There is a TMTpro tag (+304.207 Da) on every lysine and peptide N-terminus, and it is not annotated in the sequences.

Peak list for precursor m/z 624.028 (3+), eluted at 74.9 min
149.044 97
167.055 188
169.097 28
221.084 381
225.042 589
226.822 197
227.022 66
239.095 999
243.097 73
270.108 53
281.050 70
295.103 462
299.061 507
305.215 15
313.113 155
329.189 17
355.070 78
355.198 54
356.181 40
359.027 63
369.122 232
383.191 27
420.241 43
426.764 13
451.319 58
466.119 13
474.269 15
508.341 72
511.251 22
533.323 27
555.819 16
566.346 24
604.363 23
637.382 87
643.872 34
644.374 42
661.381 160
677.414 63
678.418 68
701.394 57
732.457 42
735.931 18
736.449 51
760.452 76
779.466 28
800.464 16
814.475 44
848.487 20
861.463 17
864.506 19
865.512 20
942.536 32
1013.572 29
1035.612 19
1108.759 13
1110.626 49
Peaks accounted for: y4 = 474.269 | y6 = 701.394 | y7 = 814.475 | y8 = 942.536 | y9 = 1013.572 | y10 = 1110.626 | y10++ = 555.819 | b1 = 420.241 | b2 = 533.323 | b3 = 604.363 | b4 = 661.381 | b5 = 760.452 | a5 = 732.457 | tag ion = 305.215
Interpretation: DIAGVPAQINIAEVR
Confidence: 90%
Elemental formula: C76[13C]7H141N21[15N]2O25; Calculated mass: 1869.0645 Da; Explained intensity: 11%; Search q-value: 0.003; Measured neutral mass: 1869.062 Da; Peptide ends: one end was not made by the enzyme

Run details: Peptides were generated by digestion with trypsin. Recorded on Orbitrap Fusion Lumos.